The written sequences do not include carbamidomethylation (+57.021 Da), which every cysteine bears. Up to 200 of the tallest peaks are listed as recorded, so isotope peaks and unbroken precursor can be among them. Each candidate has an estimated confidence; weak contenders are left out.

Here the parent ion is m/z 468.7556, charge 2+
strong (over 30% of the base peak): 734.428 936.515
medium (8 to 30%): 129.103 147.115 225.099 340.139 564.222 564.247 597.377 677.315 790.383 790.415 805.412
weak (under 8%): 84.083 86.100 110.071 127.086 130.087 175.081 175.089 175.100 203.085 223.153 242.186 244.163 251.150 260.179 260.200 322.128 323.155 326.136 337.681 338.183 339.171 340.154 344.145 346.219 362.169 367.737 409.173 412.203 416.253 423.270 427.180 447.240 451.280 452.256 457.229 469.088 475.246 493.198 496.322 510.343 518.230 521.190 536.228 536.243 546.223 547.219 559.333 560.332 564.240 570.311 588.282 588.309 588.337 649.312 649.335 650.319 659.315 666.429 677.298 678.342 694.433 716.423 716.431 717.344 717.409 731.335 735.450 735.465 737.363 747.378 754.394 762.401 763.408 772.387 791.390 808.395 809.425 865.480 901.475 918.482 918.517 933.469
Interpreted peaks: y1 +K 147.115; y2 +L 260.200; y4 +HI 510.343; y5 +S 597.377; y6 +H 734.428; y7 +M 865.480; b2 +AM 203.085; b3 +H 340.139; b4 +S 427.180; b5 +H 564.240; b6 +I 677.315; b6^2 339.171; b7 +L 790.415; y1-H2O 129.103; y1-NH3 130.087; y6-H2O 716.423; y6-NH3 717.409; b3-H2O 322.128; b4-H2O 409.173; b5-H2O 546.223; b6-H2O 659.315; b7-H2O 772.387; a2 175.089; a5 536.243; p 936.515; int(SHI) 338.183; int(HSHI) 475.246; int(MHSH) 493.198; imm K-NH3 84.083; imm L/I 86.100; imm H 110.071
Assignment: AMHSHILK
Confidence: 0.70
Other contenders: AMHSHIIK (confidence 0.30)
I/L variants: identical fragment masses.

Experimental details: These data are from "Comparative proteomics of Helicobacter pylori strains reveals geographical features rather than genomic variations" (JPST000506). Protein cleavage by trypsin.